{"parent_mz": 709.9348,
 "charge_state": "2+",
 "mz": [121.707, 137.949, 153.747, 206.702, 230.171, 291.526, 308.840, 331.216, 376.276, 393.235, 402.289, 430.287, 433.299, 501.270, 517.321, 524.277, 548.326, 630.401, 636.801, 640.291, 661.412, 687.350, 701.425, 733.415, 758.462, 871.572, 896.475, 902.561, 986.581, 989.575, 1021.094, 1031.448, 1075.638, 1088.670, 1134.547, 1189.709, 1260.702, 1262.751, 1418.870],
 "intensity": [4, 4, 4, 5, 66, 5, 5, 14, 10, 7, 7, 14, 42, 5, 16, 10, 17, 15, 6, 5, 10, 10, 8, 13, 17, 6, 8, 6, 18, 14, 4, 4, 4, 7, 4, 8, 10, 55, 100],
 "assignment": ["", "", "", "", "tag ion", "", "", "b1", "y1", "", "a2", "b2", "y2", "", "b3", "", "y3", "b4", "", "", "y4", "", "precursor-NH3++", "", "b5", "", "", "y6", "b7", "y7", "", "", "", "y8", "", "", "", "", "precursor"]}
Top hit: (tmt)-TVSLQIDGK(tmt)
Probability: 0.99
Close rivals: none in contention
Precursor error: +0.3 ppm | Explained intensity: 67% | Bonds covered: 8 of 8 | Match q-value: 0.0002 | Protein's organism: Mus musculus | Observed mass: 1417.855 Da | Residues whose order the peaks leave open: none

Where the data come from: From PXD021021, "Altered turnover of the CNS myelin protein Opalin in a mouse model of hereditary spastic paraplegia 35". The sample was sourced from Mus musculus. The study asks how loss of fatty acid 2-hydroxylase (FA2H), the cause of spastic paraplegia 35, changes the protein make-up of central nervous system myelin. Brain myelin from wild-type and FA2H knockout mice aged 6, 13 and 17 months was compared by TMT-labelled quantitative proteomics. Cleaved with trypsin. The mass spectrometer was LTQ Orbitrap Velos. The peak lists were processed by MaxQuant, which moves fragments of known charge to their 1+ m/z.